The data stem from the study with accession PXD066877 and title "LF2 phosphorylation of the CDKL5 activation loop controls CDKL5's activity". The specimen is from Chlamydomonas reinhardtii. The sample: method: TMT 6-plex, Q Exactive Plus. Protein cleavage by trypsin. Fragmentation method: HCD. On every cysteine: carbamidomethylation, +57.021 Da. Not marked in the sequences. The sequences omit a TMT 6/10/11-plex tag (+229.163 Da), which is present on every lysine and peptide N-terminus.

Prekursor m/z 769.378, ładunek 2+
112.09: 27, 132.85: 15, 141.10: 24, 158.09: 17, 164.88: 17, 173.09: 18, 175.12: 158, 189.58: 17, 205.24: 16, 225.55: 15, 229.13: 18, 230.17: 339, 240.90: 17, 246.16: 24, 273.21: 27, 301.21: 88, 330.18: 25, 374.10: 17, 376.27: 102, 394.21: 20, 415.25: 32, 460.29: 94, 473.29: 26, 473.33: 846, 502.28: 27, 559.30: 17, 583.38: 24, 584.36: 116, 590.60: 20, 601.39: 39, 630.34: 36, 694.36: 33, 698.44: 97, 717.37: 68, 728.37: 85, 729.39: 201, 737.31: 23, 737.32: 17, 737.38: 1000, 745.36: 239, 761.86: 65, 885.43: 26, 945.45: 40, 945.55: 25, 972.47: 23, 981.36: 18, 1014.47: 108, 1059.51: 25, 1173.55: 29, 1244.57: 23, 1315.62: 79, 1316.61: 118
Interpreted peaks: 175.12: y1 +R, 246.16: y2 +A, 460.29: y4 +LT, 301.21: b1 +A, 415.25: b2 +N, 502.28: b3 +S, 559.30: b4 +G, 630.34: b5 +A, 745.36: b6 +D, 158.09: y1-NH3, 229.13: y2-NH3, 330.18: y3-NH3, 729.39: y7-CH4SO, 972.47: y10-CH4SO, 1059.51: y11-CH4SO, 1173.55: y12-CH4SO, 885.43: b8-CH4SO, 1014.47: b9-CH4SO, 273.21: a1, 717.37: a6, 737.38: precursor-CH4SO^2, 112.09: immonium R-NH3, 230.17: cleaved tag
Peptide: ANSGADM[Oxidation]GELTAR [0.99]
Mods: oxidation on M7; Matched intensity: 57%; Cleavages seen: 9 of 12; From protein: Uncharacterized protein (CHLRE_16g650450v5, A0A2K3CSS5); Location: 154-166; Taxon: Chlamydomonas reinhardtii; Measured neutral mass: 1536.741 Da; Order taken from the database: M7-E9, L10-T11